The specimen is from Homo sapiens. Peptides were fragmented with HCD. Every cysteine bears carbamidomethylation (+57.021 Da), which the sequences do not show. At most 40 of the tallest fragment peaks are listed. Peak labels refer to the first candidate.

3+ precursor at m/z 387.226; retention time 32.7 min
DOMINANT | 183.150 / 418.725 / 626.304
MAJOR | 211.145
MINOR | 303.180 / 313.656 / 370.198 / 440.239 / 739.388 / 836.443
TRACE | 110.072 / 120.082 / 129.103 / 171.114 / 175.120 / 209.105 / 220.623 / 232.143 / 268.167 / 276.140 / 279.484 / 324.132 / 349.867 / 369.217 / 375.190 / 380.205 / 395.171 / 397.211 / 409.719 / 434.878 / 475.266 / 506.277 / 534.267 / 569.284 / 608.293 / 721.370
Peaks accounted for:
* 175.12 = y1 +R
* 232.14 = y2 +G
* 303.18 = y3 +A
* 440.24 = y4 +H
* 220.62 = y4 2+
* 569.28 = y5 +E
* 626.30 = y6 +G
* 313.66 = y6 2+
* 739.39 = y7 +L
* 370.20 = y7 2+
* 836.44 = y8 +P
* 418.73 = y8 2+
* 279.48 = y8 3+
* 475.27 = y9 2+ +L
* 211.15 = b2 +LP
* 276.14 = y5-H2O 2+
* 608.29 = y6-H2O
* 409.72 = y8-H2O 2+
* 183.15 = a2
* 171.11 = LG internal
* 209.11 = HA internal
* 268.17 = PLG internal
* 324.13 = GEH internal
* 395.17 = GEHA internal
* 397.21 = PLGE internal
* 534.27 = PLGEH internal
* 110.07 = imm H
Possible peptides:
1) LPLPLGEHAGR | 99%
Mods: none | Chemical formula: C52H86N16O14 | Matched intensity: 97% | Protein's organism: Homo sapiens | Precursor neutral mass: 1158.656 Da | Residues the ladder does not order: L1-P2